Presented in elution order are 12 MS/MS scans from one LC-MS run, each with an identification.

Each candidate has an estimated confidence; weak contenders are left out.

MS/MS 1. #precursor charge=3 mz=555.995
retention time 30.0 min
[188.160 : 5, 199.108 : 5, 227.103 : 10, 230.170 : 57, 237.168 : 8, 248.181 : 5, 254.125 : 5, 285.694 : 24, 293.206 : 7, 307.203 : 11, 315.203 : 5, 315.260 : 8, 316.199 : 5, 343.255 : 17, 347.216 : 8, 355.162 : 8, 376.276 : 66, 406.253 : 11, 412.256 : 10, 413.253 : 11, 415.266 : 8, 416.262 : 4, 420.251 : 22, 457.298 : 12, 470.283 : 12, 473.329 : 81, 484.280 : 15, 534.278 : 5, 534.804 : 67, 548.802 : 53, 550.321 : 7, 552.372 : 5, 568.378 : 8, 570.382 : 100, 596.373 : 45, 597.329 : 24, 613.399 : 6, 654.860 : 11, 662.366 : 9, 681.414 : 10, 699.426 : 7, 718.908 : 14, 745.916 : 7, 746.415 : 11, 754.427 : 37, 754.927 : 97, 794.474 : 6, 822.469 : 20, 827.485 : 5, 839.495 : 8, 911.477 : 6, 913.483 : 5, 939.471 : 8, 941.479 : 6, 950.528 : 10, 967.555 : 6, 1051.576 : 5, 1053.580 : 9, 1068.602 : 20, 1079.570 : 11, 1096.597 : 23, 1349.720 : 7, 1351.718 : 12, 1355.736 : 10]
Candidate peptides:
1. [+229.1629]-INRPEQEPPK[+229.1629] 0.99
PTMs: a TMT 6/10/11-plex tag on the N-terminus and a TMT 6/10/11-plex tag on K10
Bond coverage: 8 of 9
Assigned peaks:
ion	m/z
internal-PE-CO	199.108
internal-PE	227.103
cleaved tag	230.170
y2²⁺	237.168
y3²⁺	285.694
b3²⁺	307.203
a1	315.260
b1	343.255
b4-NH3²⁺	347.216
internal-PEQ	355.162
y1	376.276
b5²⁺	420.251
b2	457.298
y2	473.329
b6²⁺	484.280
b7²⁺	548.802
parent-NH3³⁺	550.321
y3-H2O	552.372
y3	570.382
b3-NH3	596.373
b8²⁺	597.329
b3	613.399
y9²⁺	662.366
y4-H2O	681.414
y4	699.426
b5-NH3	822.469
y5	827.485
b5	839.495
b6-NH3	950.528
b6	967.555
y7	1053.580
a7	1068.602
b7-NH3	1079.570
b7	1096.597

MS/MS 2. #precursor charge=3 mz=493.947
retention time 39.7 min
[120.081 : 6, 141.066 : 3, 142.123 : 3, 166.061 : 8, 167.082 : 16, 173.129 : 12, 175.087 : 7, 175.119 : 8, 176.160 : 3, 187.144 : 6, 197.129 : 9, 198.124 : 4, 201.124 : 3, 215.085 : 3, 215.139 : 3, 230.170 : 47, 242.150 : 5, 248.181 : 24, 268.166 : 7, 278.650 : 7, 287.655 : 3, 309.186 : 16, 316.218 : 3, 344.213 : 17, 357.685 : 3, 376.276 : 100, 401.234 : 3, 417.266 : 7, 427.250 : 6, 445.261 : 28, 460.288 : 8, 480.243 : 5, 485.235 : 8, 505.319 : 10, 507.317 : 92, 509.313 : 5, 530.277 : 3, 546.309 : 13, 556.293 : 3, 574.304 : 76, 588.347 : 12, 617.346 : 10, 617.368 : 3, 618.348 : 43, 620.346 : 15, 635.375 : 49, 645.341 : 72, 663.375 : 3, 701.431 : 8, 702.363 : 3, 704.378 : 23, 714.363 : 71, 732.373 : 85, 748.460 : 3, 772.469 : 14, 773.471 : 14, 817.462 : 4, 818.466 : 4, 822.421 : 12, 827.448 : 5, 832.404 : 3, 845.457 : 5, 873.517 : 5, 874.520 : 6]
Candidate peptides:
1. [+229.1629]-NTEASIQMK[+229.1629] 0.99
PTMs: a TMT 6/10/11-plex tag on the N-terminus and a TMT 6/10/11-plex tag on K9
Bond coverage: 8 of 8
Assigned peaks:
ion	m/z
internal-SI-CO	173.129
internal-SI	201.124
cleaved tag	230.170
internal-IQ	242.150
a1	316.218
b1	344.213
y1	376.276
a2	417.266
b2-H2O	427.250
b2	445.261
y2	507.317
a3	546.309
b3-H2O	556.293
b3	574.304
a4	617.346
y3-H2O	617.368
y3-NH3	618.348
y3	635.375
b4	645.341
a5	704.378
b5-H2O	714.363
b5	732.373
y4	748.460
a6	817.462
y5-NH3	818.466
b6-H2O	827.448
b6	845.457

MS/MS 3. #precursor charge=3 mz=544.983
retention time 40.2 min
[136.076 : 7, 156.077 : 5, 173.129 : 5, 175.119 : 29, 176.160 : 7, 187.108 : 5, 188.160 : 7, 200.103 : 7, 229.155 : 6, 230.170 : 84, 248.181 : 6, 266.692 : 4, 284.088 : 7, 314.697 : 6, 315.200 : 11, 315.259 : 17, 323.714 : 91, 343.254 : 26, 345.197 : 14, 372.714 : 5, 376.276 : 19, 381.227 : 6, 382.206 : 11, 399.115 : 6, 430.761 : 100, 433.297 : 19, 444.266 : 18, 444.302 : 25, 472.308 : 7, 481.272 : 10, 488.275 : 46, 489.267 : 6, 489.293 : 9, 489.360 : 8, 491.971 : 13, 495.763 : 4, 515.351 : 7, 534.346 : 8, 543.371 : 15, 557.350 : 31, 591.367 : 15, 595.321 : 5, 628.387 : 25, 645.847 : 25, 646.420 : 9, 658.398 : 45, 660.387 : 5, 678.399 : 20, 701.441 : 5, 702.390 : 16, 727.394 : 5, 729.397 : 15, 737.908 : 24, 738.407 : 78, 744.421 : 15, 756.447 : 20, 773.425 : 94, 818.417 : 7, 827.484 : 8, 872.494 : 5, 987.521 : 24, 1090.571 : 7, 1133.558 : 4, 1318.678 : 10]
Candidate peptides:
1. [+229.1629]-LTVDDVDNK[+229.1629]R 0.99
PTMs: a TMT 6/10/11-plex tag on the N-terminus and a TMT 6/10/11-plex tag on K9
Bond coverage: 9 of 9
Assigned peaks:
ion	m/z
y1	175.119
cleaved tag	230.170
y2²⁺	266.692
y3-NH3²⁺	315.200
a1	315.259
y3²⁺	323.714
b1	343.254
y4-NH3²⁺	372.714
y4²⁺	381.227
y5²⁺	430.761
b2	444.302
internal-NK[+229.1629]	472.308
y6²⁺	488.275
y2-NH3	515.351
b3	543.371
y8²⁺	595.321
y9²⁺	645.847
y3	646.420
b4	658.398
y4-NH3	744.421
b5	773.425
b6	872.494
b7	987.521
y7	1090.571

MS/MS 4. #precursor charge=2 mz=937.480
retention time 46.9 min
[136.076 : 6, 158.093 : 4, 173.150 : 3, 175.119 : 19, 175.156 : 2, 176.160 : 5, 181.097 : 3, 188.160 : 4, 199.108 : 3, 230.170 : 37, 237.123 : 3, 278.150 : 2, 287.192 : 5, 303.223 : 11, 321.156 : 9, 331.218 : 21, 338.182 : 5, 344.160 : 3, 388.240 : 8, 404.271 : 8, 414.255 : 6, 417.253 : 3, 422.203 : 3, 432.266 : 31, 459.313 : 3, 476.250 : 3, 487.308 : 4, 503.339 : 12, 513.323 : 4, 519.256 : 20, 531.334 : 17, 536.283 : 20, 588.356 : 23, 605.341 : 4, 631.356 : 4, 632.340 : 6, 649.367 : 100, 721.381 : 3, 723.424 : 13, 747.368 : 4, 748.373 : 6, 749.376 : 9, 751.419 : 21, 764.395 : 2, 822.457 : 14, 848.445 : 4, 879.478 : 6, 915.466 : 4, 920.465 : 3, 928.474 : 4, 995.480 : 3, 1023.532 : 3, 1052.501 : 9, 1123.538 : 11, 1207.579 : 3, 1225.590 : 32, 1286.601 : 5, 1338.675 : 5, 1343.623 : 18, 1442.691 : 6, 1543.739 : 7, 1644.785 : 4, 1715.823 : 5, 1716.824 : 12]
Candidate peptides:
1. [+229.1629]-TTVGYAGGSSDLPTYR 0.99
PTMs: a TMT 6/10/11-plex tag on the N-terminus
Bond coverage: 13 of 15
Assigned peaks:
ion	m/z
imm. Y	136.076
y1-NH3	158.093
y1	175.119
internal-PT-H2O	181.097
internal-PT	199.108
cleaved tag	230.170
a1	303.223
y2-NH3	321.156
b1	331.218
y2	338.182
a2	404.271
b2-H2O	414.255
y3-NH3	422.203
b2	432.266
a3	503.339
b3-H2O	513.323
y4-NH3	519.256
b3	531.334
y4	536.283
b4	588.356
y5-H2O	631.356
y5-NH3	632.340
y5	649.367
a5	723.424
y6-NH3	747.368
b5	751.419
y6	764.395
b6	822.457
b7	879.478
parent-H2O²⁺	928.474
y9	995.480
b9	1023.532
y10	1052.501
y11	1123.538
b11-H2O	1207.579
b11	1225.590
y12	1286.601
b12	1338.675
y13	1343.623
y14	1442.691
y15	1543.739

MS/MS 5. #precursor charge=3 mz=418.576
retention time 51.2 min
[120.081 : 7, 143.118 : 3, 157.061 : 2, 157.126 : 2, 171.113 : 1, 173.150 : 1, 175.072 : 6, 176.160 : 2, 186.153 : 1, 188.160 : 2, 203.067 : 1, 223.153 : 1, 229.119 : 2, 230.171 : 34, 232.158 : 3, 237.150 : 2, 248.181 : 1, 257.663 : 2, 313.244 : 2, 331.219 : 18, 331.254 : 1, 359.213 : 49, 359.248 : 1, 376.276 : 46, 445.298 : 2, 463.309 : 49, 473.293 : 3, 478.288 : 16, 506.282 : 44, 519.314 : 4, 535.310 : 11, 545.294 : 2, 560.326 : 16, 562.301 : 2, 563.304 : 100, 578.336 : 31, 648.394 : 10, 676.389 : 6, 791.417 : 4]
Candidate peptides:
1. [+229.1629]-EFGLDSK[+229.1629] 0.99
PTMs: a TMT 6/10/11-plex tag on the N-terminus and a TMT 6/10/11-plex tag on K7
Bond coverage: 6 of 6
Assigned peaks:
ion	m/z
imm. F	120.081
internal-GL-CO	143.118
internal-GL	171.113
internal-DS-CO	175.072
internal-DS	203.067
y2-H2O²⁺	223.153
internal-LD	229.119
cleaved tag	230.171
y2²⁺	232.158
a1	331.219
b1	359.213
y1-NH3	359.248
y1	376.276
y2-H2O	445.298
y2	463.309
a2	478.288
b2	506.282
a3	535.310
b3-H2O	545.294
y3-H2O	560.326
b3	563.304
y3	578.336
a4	648.394
b4	676.389
b5	791.417

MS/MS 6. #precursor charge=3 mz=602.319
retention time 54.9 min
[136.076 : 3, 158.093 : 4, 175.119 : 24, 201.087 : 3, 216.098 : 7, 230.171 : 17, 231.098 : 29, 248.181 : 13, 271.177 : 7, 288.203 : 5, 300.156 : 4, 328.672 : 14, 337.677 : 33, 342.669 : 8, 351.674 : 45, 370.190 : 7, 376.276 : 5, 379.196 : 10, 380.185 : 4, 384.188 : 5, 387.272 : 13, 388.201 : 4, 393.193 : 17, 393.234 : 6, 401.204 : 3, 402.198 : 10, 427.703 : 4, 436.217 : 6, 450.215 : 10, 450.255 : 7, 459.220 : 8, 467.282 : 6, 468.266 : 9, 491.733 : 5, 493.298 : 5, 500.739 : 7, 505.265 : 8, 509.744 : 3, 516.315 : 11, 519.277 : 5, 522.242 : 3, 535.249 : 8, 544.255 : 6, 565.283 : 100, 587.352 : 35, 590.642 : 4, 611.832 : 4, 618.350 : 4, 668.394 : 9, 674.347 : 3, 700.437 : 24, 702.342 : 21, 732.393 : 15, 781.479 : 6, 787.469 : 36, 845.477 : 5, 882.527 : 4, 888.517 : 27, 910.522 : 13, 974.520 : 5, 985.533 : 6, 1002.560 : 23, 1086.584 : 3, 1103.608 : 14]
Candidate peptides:
1. [+229.1629]-YGDHTNTSLAEVLR 0.99
PTMs: a TMT 6/10/11-plex tag on the N-terminus
Bond coverage: 13 of 13
Assigned peaks:
ion	m/z
imm. Y	136.076
y1-NH3	158.093
y1	175.119
internal-AE	201.087
internal-TN	216.098
cleaved tag	230.171
y2-NH3	271.177
y2	288.203
internal-AEV	300.156
b4-H2O²⁺	342.669
b4²⁺	351.674
y3	387.272
b5-H2O²⁺	393.193
b1	393.234
internal-SLAE	401.204
b5²⁺	402.198
b6-H2O²⁺	450.215
b2	450.255
b6²⁺	459.220
b7-H2O²⁺	500.739
b7²⁺	509.744
y4	516.315
b8-H2O²⁺	544.255
b3	565.283
y5	587.352
y11-H2O²⁺	611.832
a4	674.347
y6	700.437
b4	702.342
y7	787.469
y8	888.517
y9-NH3	985.533
y9	1002.560
y10-NH3	1086.584
y10	1103.608

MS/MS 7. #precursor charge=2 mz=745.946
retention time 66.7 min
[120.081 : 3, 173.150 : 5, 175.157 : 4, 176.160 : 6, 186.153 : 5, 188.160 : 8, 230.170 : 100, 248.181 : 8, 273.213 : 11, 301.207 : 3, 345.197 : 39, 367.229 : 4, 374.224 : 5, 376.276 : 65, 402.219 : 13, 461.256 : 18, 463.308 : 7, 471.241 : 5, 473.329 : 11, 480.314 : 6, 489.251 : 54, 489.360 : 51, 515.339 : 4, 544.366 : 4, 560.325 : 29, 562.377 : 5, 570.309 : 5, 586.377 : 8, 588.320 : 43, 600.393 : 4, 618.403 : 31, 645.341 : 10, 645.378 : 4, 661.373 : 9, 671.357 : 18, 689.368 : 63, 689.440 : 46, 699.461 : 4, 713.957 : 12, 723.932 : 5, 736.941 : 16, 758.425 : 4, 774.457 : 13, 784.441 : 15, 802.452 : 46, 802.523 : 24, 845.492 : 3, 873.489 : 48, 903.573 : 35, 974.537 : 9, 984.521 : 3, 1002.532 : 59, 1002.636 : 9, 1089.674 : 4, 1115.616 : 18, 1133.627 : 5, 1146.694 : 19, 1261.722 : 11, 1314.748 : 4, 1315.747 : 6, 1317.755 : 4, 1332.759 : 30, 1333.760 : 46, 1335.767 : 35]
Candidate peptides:
1. [+229.1629]-DGSVTLAELK[+229.1629] 0.99
PTMs: a TMT 6/10/11-plex tag on the N-terminus and a TMT 6/10/11-plex tag on K10
Bond coverage: 9 of 9
Assigned peaks:
ion	m/z
cleaved tag	230.170
b1	345.197
a2	374.224
y1	376.276
b2	402.219
a3	461.256
b3-H2O	471.241
b3	489.251
y2	489.360
a4	560.325
b4-H2O	570.309
b4	588.320
y3-H2O	600.393
y3	618.403
a5	661.373
b5-H2O	671.357
b5	689.368
y4	689.440
parent-H2O²⁺	736.941
a6	774.457
b6-H2O	784.441
b6	802.452
y5	802.523
a7	845.492
b7	873.489
y6	903.573
a8	974.537
b8-H2O	984.521
b8	1002.532
y7	1002.636
y8	1089.674
b9	1115.616
y9	1146.694

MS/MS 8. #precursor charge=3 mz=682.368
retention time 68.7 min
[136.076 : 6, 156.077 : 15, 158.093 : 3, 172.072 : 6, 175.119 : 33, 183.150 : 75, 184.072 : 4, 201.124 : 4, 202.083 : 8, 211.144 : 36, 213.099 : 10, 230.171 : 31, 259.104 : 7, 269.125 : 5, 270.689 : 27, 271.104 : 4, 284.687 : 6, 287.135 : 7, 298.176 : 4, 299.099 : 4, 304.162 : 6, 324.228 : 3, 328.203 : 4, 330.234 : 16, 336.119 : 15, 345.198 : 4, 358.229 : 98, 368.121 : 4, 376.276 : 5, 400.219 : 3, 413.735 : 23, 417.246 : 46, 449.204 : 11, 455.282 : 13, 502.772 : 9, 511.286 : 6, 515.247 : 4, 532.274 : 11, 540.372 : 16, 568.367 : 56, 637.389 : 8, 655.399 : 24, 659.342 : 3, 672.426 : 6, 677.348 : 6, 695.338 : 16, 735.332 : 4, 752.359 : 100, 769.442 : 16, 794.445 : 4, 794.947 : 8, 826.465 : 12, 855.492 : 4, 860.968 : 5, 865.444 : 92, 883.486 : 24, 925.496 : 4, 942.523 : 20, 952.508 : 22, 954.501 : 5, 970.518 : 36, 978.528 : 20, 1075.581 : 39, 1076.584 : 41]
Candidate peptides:
1. [+229.1629]-QPISNGGSPIIGYDIER 0.99
PTMs: a TMT 6/10/11-plex tag on the N-terminus
Bond coverage: 16 of 16
Assigned peaks:
ion	m/z
imm. Y	136.076
y1-NH3	158.093
internal-NG	172.072
y1	175.119
internal-PI-CO	183.150
internal-SN-H2O	184.072
internal-IS	201.124
internal-SN	202.083
internal-PI	211.144
cleaved tag	230.171
internal-SNG	259.104
y2-NH3	287.135
internal-PIS	298.176
y2	304.162
internal-PII	324.228
a1	330.234
internal-GYD	336.119
b1	358.229
y3-NH3	400.219
y3	417.246
internal-IGYD	449.204
b2	455.282
y4-NH3	515.247
y4	532.274
a3	540.372
b3	568.367
b4-H2O	637.389
b4	655.399
internal-PIIGYD	659.342
y5	695.338
y6-NH3	735.332
y6	752.359
b5	769.442
b6	826.465
a7	855.492
y7	865.444
b7	883.486
a8	942.523
b8-H2O	952.508
b8	970.518
y8	978.528
y9	1075.581
y9 isotope	1076.584

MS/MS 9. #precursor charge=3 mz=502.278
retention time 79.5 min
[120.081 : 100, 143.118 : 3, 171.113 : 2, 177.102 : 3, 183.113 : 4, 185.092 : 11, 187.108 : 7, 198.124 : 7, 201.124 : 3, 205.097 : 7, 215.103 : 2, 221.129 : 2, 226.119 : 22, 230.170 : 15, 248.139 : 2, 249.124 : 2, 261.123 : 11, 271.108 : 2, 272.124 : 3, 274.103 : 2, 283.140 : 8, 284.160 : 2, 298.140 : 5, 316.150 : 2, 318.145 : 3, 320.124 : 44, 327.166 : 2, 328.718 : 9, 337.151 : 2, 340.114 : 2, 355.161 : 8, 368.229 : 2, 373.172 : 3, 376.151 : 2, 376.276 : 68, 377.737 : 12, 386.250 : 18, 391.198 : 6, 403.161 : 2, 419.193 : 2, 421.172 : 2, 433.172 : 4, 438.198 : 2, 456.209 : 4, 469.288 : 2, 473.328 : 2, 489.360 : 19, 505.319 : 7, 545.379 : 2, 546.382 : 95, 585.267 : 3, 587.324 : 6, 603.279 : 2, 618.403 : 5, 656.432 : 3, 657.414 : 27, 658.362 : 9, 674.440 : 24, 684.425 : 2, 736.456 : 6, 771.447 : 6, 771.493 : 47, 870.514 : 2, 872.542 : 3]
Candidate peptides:
1. [+42.0106]-AFGDVTTPQGLK[+229.1629] 0.99
PTMs: acetylation on the N-terminus and a TMT 6/10/11-plex tag on K12
Bond coverage: 9 of 11
Assigned peaks:
ion	m/z
imm. F	120.081
internal-GL-CO	143.118
internal-GL	171.113
internal-FG-CO	177.102
internal-VT-H2O	183.113
internal-DV-CO	187.108
internal-PQ-CO	198.124
internal-VT	201.124
internal-FG	205.097
internal-DV	215.103
internal-PQ	226.119
cleaved tag	230.170
b2	261.123
internal-GDV	272.124
internal-PQG	283.140
internal-DVT-H2O	298.140
internal-DVT	316.150
b3	318.145
internal-FGD	320.124
internal-TPQ	327.166
internal-GDVT	373.172
y1	376.276
y5-NH3²⁺	377.737
y5²⁺	386.250
internal-FGDV	419.193
b4	433.172
y2	489.360
y3	546.382
y4-H2O	656.432
y4-NH3	657.414
y4	674.440
y5	771.493
y6	872.542

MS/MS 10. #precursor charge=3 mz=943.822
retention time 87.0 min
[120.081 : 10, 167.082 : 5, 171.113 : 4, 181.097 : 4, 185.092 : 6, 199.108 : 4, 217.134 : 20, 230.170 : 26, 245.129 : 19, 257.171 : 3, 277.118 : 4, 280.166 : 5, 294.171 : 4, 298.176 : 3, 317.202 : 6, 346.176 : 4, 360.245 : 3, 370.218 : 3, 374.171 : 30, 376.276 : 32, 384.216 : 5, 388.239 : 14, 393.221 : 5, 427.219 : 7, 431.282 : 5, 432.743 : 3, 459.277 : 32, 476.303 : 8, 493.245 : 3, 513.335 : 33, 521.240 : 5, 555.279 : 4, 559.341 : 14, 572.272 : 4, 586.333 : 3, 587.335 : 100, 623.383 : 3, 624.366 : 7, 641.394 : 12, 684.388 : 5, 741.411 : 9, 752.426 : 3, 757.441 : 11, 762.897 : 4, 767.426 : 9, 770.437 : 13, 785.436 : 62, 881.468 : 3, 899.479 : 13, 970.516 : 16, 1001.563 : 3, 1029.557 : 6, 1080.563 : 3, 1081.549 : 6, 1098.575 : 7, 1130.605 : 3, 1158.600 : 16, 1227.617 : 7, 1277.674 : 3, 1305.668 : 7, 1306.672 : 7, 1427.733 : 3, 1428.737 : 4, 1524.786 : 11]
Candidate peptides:
1. [+229.1629]-SAAQPTPFEFPSLEQAEEQHK[+229.1629] 0.99
PTMs: a TMT 6/10/11-plex tag on the N-terminus and a TMT 6/10/11-plex tag on K21
Bond coverage: 18 of 20
Assigned peaks:
ion	m/z
imm. F	120.081
internal-PS-H2O	167.082
internal-PT-CO	171.113
internal-PT-H2O	181.097
internal-PS	185.092
internal-PT	199.108
internal-PF-CO	217.134
cleaved tag	230.170
internal-PF	245.129
y2²⁺	257.171
internal-FE	277.118
internal-PSL-H2O	280.166
internal-PSL	298.176
b1	317.202
internal-TPF	346.176
a2	360.245
internal-PFE	374.171
y1	376.276
b2	388.239
internal-PSLE	427.219
a3	431.282
b3	459.277
y2	513.335
internal-PFEF	521.240
internal-PSLEQ	555.279
a4	559.341
internal-PTPFE	572.272
b4	587.335
y3-H2O	623.383
y3-NH3	624.366
y3	641.394
b5	684.388
y4-H2O	752.426
a6	757.441
y11²⁺	762.897
b6-H2O	767.426
y4	770.437
b6	785.436
y5-H2O	881.468
y5	899.479
y6	970.516
a8	1001.563
b8	1029.557
y7-H2O	1080.563
y7-NH3	1081.549
y7	1098.575
a9	1130.605
b9	1158.600
y8	1227.617
a10	1277.674
b10	1305.668
b10 isotope	1306.672
y10	1427.733
y10 isotope	1428.737
y11	1524.786

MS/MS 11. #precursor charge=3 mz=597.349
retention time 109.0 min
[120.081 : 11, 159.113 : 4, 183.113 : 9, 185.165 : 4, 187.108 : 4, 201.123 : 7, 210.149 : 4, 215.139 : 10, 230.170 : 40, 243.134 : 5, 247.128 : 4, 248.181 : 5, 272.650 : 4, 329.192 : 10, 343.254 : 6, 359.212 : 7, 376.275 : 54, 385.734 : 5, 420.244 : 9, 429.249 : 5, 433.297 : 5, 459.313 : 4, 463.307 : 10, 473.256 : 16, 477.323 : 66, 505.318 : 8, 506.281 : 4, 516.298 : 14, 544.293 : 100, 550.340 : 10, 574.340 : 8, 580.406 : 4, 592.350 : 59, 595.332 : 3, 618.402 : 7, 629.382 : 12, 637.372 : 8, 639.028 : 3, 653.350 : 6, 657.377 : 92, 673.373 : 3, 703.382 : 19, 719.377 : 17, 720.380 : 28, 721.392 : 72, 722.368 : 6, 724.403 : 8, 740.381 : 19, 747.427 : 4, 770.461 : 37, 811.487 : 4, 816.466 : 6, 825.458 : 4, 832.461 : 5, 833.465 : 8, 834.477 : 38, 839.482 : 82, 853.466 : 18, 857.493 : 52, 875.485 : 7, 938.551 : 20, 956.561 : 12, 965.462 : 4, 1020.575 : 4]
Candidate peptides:
1. [+229.1629]-ENAILSVIEDTK[+229.1629] 0.99
PTMs: a TMT 6/10/11-plex tag on the N-terminus and a TMT 6/10/11-plex tag on K12
Bond coverage: 11 of 11
Assigned peaks:
ion	m/z
internal-SV-CO	159.113
internal-LS-H2O	183.113
internal-SV	187.108
internal-LS	201.123
internal-IE-CO	215.139
cleaved tag	230.170
internal-IE	243.134
b1	359.212
y1	376.275
y2-H2O	459.313
b2	473.256
y2	477.323
a3	516.298
b3	544.293
y3-H2O	574.340
y3	592.350
a4	629.382
b4	657.377
y4-H2O	703.382
y4	721.392
b5	770.461
y5-H2O	816.466
y5	834.477
b6-H2O	839.482
b6	857.493
b7-H2O	938.551
b7	956.561
y7	1020.575

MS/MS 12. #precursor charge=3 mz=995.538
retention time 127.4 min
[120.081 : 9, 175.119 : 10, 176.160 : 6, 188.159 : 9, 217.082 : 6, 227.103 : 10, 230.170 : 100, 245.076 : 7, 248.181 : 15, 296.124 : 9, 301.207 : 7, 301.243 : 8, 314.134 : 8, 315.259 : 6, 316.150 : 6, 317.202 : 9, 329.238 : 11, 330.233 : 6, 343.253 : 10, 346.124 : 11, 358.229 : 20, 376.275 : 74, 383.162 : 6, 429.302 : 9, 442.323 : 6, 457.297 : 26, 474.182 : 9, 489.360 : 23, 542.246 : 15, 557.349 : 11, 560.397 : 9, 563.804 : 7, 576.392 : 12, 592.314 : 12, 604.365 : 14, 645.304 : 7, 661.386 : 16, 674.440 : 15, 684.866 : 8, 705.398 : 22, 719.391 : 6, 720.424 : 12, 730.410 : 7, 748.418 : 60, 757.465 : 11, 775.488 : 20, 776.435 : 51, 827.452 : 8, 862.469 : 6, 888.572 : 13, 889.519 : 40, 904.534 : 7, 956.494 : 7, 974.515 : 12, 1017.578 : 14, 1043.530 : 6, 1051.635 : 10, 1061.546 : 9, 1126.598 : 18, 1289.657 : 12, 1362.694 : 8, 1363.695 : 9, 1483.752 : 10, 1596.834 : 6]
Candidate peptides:
1. [+229.1629]-SSTSIAIQTEDITDELYLTNALK[+229.1629] 0.99
PTMs: a TMT 6/10/11-plex tag on the N-terminus and a TMT 6/10/11-plex tag on K23
Bond coverage: 15 of 22
Assigned peaks:
ion	m/z
cleaved tag	230.170
b1	317.202
internal-TED	346.124
y1	376.275
internal-QTED	474.182
y2	489.360
y3	560.397
b4	592.314
y4	674.440
b5	705.398
y5	775.488
b6	776.435
y20³⁺	827.452
y6	888.572
b7	889.519
b8	1017.578
y7	1051.635
b11	1362.694
b11 isotope	1363.695

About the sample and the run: Biological source: Drosophila melanogaster. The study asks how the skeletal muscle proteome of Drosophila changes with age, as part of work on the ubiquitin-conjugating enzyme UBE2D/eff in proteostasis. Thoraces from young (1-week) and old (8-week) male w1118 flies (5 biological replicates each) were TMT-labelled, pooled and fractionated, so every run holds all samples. Cleavage enzyme: trypsin. Instrument = Orbitrap Fusion; fragmentation = HCD.